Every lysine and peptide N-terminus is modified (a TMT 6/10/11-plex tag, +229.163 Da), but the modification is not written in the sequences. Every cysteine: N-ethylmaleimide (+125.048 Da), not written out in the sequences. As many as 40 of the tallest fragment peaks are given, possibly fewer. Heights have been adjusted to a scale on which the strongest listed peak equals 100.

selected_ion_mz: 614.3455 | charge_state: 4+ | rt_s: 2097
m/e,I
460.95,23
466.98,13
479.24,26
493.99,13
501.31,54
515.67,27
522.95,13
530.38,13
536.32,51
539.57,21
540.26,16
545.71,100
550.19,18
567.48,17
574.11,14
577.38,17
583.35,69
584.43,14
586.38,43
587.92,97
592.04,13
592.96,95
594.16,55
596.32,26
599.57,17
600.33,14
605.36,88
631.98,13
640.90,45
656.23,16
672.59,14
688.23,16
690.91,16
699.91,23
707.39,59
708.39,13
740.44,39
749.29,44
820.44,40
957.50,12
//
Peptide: KTELEDHSVHLLFSANR
Match probability: 0.99
Mods: only the fixed ones | Formula: C103[13C]8H178N28[15N]2O32 | Precursor mass error: +3.9 ppm | Bonds covered: 6 of 16 | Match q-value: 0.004 | Taxon: Mus musculus | Neutral mass: 2453.353 Da | Order taken from the database: K1-E5, H7-S8, L12-R17
Peak assignments:
b10^3	545.71
b6^2	587.92
y6	707.39
y11^2	640.90
b9^2	749.29
y7	820.44
y8^2	479.24
b8^2	699.91
b8-18^2	690.91
b5^2	530.38
y6 iso1	708.39
y8	957.50

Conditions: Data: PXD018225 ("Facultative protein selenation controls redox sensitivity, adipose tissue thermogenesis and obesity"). The analysed material came from Mus musculus. Enzymatic digestion was performed using trypsin. The fragmentation method was CID, and the measurements were made on LTQ Orbitrap Velos. Fragment m/z values are accurate only to about 0.5.